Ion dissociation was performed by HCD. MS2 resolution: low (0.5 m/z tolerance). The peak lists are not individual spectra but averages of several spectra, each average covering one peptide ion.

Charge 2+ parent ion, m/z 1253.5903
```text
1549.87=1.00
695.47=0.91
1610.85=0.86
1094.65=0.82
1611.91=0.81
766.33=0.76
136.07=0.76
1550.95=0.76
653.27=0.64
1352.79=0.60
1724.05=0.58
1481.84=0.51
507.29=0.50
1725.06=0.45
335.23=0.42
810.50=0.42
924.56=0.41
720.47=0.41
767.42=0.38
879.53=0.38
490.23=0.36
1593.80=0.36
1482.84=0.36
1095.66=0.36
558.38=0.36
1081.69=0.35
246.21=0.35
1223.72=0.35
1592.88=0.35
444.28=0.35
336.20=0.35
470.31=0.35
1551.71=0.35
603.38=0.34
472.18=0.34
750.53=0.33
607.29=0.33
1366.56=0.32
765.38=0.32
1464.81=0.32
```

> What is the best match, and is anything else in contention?
  NGYGDYLIEEEEGLNDHNVVVK (99%)

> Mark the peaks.
m/z 695.47: y6
m/z 1610.85: y14
m/z 1094.65: y10
m/z 1611.91: y14 iso1
m/z 766.33: b7-NH3
m/z 136.07: immonium Y
m/z 653.27: b6-NH3
m/z 1352.79: y12
m/z 1724.05: y15
m/z 1481.84: y13
m/z 507.29: b5
m/z 1725.06: y15 iso1
m/z 335.23: b3
m/z 810.50: y7
m/z 924.56: y8
m/z 767.42: b7-NH3 iso1
m/z 879.53: b8-NH3
m/z 490.23: b5-NH3
m/z 1482.84: y13 iso1
m/z 1095.66: y10 iso1
m/z 558.38: y5
m/z 1081.69: b19^2+
m/z 246.21: y2
m/z 1223.72: y11
m/z 444.28: y4
m/z 765.38: b7-H2O

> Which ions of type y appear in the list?
y2, y4, y5, y6, y7, y8, y10, y11, y12, y13, y14 and y15.

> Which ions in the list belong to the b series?
b3, b5 and b19.

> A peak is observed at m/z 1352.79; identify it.
At m/z 1352.79 the ion is y12, which denotes the last 12 residues (EEGLNDHNVVVK), charge 1+.